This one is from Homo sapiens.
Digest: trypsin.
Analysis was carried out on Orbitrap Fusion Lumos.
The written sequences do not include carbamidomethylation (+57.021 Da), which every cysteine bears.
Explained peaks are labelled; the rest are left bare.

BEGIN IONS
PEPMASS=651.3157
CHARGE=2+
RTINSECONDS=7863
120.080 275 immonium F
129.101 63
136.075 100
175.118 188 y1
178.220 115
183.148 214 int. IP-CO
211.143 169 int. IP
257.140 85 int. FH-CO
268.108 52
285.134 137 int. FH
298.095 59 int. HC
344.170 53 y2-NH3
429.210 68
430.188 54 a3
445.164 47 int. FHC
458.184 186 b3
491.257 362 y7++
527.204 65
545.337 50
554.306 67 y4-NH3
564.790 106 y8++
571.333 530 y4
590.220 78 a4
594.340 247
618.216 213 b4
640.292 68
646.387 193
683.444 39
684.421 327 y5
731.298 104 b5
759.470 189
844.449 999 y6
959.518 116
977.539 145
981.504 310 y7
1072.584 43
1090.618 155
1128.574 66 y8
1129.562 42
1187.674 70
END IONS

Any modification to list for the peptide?
Yes. Mods: acetylation on the N-terminus.

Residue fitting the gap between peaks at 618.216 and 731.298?
The gap amounts to 113.082; the matching residue is leucine or isoleucine (L/I) at residue mass 113.084.

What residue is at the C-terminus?
Arginine (R).

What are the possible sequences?
(ac)-MFHCIPLWR
Match probability: 0.99

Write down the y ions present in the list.
y1, y4, y5, y6, y7 and y8.